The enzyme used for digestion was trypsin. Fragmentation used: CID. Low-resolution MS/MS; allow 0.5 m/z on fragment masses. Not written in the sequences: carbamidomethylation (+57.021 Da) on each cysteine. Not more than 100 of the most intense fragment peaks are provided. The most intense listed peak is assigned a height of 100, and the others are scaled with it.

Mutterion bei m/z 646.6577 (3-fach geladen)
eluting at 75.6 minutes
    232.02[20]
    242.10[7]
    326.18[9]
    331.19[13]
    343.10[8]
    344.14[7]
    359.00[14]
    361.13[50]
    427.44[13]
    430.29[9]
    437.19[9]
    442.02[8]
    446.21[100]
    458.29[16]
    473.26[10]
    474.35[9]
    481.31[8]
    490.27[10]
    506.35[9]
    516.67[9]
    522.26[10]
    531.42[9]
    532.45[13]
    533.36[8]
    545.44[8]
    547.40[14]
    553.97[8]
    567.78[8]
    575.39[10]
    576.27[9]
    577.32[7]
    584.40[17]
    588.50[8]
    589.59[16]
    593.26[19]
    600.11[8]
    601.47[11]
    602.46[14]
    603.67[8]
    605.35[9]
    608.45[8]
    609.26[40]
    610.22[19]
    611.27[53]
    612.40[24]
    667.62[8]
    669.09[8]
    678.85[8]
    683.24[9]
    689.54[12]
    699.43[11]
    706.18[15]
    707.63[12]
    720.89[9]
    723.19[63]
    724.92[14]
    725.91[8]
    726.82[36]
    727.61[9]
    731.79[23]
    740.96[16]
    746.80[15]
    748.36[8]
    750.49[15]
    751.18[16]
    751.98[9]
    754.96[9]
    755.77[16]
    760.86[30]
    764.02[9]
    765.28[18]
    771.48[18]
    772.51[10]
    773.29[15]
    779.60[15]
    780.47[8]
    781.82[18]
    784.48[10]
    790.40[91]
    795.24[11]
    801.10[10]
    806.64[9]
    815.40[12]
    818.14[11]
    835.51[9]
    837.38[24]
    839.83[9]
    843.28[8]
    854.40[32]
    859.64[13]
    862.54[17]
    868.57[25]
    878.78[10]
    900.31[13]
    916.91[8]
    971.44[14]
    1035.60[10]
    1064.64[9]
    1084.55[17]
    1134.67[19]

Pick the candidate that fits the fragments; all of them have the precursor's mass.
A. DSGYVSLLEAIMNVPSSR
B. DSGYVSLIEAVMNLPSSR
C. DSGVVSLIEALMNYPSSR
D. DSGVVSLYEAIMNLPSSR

The answer is C. b and y ion matches: 10 for A, 9 for B, 17 for C and 9 for D.

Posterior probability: 0.99
Annotated peaks: 446.21 y4; 790.40 y14(2+); 723.19 y6; 609.26 y5; 854.40 y7; 868.57 y16(2+); 232.02 a3; 610.22 y5+i; 771.48 b8; 584.40 y10(2+); 1084.55 b11; 740.96 y13(2+); 458.29 b5; 746.80 b14(2+); 971.44 b10; 772.51 b8+i; 839.83 y15(2+); 608.45 b12(2+); 242.10 b3-H2O